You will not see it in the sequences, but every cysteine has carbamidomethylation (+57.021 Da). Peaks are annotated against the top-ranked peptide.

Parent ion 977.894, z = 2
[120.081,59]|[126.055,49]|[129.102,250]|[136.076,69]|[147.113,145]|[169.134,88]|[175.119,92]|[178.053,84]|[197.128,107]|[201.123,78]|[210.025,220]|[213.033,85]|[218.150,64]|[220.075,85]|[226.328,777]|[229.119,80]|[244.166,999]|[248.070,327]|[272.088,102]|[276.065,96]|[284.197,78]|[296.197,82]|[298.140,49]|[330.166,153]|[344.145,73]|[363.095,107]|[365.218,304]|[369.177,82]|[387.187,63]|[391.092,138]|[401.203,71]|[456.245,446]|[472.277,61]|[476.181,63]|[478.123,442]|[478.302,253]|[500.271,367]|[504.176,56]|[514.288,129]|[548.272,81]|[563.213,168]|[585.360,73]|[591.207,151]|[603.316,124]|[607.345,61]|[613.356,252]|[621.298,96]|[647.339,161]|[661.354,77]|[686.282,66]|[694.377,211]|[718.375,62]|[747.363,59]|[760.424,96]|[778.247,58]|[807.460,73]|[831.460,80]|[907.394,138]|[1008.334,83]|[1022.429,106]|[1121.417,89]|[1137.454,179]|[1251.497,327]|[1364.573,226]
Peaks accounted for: 147.113 [y1] | 244.166 [y2] | 456.245 [y4] | 603.316 [y5] | 747.363 [y7] | 907.394 [y8] | 1022.429 [y9] | 1137.454 [y10] | 1251.497 [y11] | 1364.573 [y12] | 248.070 [b2] | 363.095 [b3] | 478.123 [b4] | 591.207 [b5] | 129.102 [y1-H2O] | 686.282 [b6-H2O] | 220.075 [a2] | 563.213 [a5] | 344.145 [DDL internal] | 391.092 [CDD internal] | 504.176 [CDDL internal] | 120.081 [immonium F]
Sequences that fit:
  SCDDLLNDDCGSFPDPK (almost certain, 99%)
Modified residues: only the fixed ones; Share of listed intensity explained: 47%; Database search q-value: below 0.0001; Source protein: Sorbin and SH3 domain-containing protein 2 (Sorbs2, O35413); Protein positions: 478-494; Protein's organism: Rattus norvegicus; Observed mass: 1953.773 Da

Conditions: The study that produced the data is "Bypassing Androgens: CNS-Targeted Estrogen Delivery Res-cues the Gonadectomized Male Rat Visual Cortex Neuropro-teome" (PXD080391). The material is from Rattus norvegicus. The study asks how androgen deprivation by orchiectomy changes the visual cortex proteome of male Brown Norway rats. It also tests whether brain-targeted estradiol delivery from DHED prodrug eye drops reverses these changes. The discovery comparison is intact (naive) versus orchiectomized rats, n=5 each; a second set compares orchiectomized rats given DHED or vehicle eye drops for 21 days. The sample: strain: Brown Norway; material: visual cortex. The digestion used trypsin. The peptides were measured on Orbitrap Exploris 480.